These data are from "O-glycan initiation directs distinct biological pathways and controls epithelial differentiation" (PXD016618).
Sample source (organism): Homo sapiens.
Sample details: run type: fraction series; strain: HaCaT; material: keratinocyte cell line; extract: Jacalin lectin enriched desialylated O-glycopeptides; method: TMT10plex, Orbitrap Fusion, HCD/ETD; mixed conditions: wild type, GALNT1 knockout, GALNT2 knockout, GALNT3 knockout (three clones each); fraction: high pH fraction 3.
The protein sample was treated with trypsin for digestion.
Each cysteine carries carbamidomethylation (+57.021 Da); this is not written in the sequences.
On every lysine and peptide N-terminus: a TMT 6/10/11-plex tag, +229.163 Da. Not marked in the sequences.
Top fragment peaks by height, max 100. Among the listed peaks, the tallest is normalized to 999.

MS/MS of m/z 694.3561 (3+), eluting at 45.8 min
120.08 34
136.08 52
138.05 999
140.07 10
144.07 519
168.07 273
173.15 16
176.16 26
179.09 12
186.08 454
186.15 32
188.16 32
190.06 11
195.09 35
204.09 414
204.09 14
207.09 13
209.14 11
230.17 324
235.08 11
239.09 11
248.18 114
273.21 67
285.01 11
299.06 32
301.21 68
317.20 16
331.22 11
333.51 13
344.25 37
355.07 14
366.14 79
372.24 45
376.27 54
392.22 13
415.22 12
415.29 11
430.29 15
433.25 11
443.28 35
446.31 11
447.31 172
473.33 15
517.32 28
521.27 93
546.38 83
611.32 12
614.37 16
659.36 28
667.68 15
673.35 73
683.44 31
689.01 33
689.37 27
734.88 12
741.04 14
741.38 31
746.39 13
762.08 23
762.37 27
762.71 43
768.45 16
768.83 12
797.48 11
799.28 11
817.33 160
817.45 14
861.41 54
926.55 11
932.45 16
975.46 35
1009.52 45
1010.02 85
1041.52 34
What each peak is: 376.27 -> y1, 447.31 -> y2, 546.38 -> y3, 683.44 -> y4, 797.48 -> y5, 611.32 -> y8++, 301.21 -> b1, 372.24 -> b2, 443.28 -> b3, 659.36 -> b5, 746.39 -> b6, 430.29 -> y2-NH3, 273.21 -> a1, 344.25 -> a2, 415.29 -> a3, 136.08 -> imm(Y), 230.17 -> tag ion
Ranking:
1. AAASESNNYM(+15.99)NHVAK (prob. 90%)
Modified residues: oxidation on M10 | Precursor error: +2.5 ppm | Explained intensity: 20% | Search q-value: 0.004 | Protein's organism: Homo sapiens | Observed mass: 2080.046 Da | Residues whose order the peaks leave open: S4-E5, N8-M10